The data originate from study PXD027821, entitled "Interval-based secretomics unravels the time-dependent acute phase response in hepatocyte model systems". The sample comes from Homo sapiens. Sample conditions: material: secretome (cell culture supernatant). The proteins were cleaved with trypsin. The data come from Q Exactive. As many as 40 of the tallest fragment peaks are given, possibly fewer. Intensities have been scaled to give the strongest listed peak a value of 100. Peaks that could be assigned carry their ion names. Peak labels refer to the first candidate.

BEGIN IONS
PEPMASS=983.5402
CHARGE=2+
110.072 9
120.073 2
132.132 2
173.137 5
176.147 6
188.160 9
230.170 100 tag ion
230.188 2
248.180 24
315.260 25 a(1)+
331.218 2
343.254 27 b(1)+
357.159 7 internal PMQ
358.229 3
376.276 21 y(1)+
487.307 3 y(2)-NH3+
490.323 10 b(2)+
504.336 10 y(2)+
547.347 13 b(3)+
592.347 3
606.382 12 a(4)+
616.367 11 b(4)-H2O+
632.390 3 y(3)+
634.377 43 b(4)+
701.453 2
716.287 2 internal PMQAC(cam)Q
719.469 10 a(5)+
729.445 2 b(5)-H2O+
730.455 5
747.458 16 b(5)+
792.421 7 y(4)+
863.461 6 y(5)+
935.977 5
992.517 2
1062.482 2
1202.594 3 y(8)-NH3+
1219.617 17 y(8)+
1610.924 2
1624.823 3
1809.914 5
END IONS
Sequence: (tmt)-IFGSIPMQAC(cam)QQK(tmt), 99%
Modifications: a TMT 6/10/11-plex tag on the N-terminus, carbamidomethylation on C10 and a TMT 6/10/11-plex tag on K13
Chemical formula: C81[13C]8H146N20[15N]2O23S2
Error: +3.9 ppm
Cleavages seen: 10 of 12
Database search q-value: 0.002
Species: Homo sapiens
Observed mass: 1965.066 Da
Residues whose order the peaks leave open: P6-Q8